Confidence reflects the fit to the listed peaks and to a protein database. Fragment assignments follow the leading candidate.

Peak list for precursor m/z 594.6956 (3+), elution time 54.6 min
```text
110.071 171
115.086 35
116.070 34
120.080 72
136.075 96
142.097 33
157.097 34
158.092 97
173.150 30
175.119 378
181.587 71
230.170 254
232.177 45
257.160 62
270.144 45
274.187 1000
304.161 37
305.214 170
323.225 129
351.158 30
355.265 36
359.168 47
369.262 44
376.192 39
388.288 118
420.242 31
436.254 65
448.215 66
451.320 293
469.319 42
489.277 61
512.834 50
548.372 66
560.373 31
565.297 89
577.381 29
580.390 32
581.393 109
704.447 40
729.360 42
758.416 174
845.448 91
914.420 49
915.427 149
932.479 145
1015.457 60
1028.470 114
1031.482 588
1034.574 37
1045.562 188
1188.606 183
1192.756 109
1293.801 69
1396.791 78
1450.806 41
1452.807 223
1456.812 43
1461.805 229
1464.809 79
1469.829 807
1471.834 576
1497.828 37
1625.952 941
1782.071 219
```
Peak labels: 175.119 y1; 376.192 y3; 489.277 y4; 758.416 y7; 845.448 y8; 932.479 y9; 1045.562 y10; 369.262 b1^2+; 469.319 b3^2+; 512.834 b4^2+; 1192.756 b6; 1293.801 b7; 158.092 y1-NH3; 359.168 y3-NH3; 1782.071 precursor; 305.214 whole tag
Proposed peptide: [TMTpro]-K[TMTpro]LSSPATLNSR, probability 0.99
Modifications: a TMTpro tag on the N-terminus and a TMTpro tag on K1
Formula: C65[13C]14H138N18[15N]4O23
Calculated mass: 1781.0656 Da
Mass error: -0.4 ppm
Protein: Trypsin (P00761)
Location: 97-107
Measured neutral mass: 1781.065 Da
Residues the ladder does not order: P5-A6, N9-S10

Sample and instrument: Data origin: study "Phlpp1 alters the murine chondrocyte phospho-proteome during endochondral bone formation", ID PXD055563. Organism(s): Mus musculus. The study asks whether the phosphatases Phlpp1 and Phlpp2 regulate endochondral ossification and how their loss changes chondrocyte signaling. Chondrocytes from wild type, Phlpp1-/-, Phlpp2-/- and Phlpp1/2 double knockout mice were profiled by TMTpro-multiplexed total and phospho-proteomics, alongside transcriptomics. Sample details: material: chondrocytes; extract: total protein (unenriched); fraction: 06. Digest: trypsin. Tandem mass spectra were obtained on Orbitrap Fusion Lumos.